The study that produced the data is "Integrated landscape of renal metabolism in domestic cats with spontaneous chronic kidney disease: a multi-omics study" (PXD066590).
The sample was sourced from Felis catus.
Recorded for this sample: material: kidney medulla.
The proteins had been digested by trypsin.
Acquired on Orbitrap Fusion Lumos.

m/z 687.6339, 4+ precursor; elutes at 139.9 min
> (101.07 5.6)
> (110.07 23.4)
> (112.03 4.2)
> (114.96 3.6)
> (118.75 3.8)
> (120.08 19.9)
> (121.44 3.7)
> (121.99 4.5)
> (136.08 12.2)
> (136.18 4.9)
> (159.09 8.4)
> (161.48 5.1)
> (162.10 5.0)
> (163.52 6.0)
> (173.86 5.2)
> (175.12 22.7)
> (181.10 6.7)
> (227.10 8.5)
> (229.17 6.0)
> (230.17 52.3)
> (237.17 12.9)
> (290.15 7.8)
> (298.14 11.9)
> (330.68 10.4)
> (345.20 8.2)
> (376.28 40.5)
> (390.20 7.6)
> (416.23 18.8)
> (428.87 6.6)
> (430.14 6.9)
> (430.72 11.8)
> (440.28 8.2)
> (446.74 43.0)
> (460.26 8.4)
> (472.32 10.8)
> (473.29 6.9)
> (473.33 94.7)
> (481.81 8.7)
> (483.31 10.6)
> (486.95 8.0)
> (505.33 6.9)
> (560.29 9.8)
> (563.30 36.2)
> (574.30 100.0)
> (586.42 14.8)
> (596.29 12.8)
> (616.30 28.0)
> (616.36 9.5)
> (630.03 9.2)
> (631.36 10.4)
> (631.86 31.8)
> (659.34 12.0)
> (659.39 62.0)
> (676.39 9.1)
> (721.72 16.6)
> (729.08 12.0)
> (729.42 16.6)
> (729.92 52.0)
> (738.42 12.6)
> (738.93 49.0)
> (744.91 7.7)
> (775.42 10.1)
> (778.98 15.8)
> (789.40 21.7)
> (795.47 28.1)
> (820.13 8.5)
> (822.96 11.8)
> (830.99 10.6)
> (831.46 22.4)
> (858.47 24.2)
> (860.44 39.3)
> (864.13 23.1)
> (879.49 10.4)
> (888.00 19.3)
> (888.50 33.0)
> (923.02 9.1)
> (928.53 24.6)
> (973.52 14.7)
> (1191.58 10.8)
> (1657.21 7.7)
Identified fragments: 120.08 -> Imm-F, 175.12 -> y1+, 230.17 -> intact tag, 290.15 -> y2+, 298.14 -> int(PEA), 345.20 -> b1+, 416.23 -> b2+, 446.74 -> y7++, 563.30 -> b3+, 596.29 -> y10++, 630.03 -> y14+++, 729.08 -> y17+++, 778.98 -> b10++, 789.40 -> b5+, 820.13 -> b18+++, 822.96 -> y12-NH3++, 831.46 -> y12++, 858.47 -> b19+++, 860.44 -> b6+, 879.49 -> y13-NH3++, 888.00 -> y13++, 888.50 -> y13++ isotope, 928.53 -> b13++, 973.52 -> b7+, 1191.58 -> y10+
Rank 1: (tmt)-DAFPEAIIIK(tmt)PSDIFGREDR, 0.99
Mods: a TMT 6/10/11-plex tag on the N-terminus and a TMT 6/10/11-plex tag on K10
Formula: C119[13C]8H201N29[15N]2O36
Mass error: +0.2 ppm
Observed mass: 2746.506 Da
Stretches of unproven order: P4-E5, I9-K10, P11-D13, I14-E18